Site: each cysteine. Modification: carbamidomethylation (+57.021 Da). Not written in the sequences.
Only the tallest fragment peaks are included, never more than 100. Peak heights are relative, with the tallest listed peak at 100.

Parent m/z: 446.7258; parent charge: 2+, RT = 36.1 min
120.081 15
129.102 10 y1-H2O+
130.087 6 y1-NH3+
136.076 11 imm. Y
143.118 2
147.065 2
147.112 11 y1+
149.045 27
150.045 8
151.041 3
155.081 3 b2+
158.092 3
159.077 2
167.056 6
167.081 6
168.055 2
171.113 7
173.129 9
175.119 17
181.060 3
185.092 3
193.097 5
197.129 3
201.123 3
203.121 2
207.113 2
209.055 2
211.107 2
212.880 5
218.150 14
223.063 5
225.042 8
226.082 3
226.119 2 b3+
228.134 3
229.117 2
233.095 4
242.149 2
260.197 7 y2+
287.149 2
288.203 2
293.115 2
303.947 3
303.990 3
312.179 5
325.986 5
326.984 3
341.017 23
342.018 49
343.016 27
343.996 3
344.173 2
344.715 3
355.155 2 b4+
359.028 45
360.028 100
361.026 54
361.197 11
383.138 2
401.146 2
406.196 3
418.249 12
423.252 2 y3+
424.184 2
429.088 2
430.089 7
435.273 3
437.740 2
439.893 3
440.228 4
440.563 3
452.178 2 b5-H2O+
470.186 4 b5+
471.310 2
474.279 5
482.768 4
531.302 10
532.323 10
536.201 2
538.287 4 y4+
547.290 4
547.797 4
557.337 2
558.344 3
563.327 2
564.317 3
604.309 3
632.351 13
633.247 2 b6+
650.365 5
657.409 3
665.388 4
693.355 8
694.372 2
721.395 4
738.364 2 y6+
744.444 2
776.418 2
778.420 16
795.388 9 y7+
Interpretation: PGAEDYIK, probability 0.85 or anything else, probability 0.15
PTMs: none
Formula: C40H61N9O14
Precursor error: +3.6 ppm
Share of listed intensity explained: 10%
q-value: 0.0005
Protein: Cartilage-associated protein (CRTAP, O75718)
Protein's organism: Homo sapiens
Measured neutral mass: 891.437 Da

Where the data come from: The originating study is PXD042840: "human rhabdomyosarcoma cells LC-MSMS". The biological material was derived from Homo sapiens. Recorded for this sample: strain: RD cell line; EV-A71 strain H; material: cells; medium: DMEM with 2% FBS; treatment: EV-A71 infection + Pien Tze Huang; dose: 20 µg/mL Pien Tze Huang; MOI 0.01; time: 24 h. Proteins were digested with trypsin. The measurements used Q Exactive HF as the mass spectrometer and HCD for fragmentation.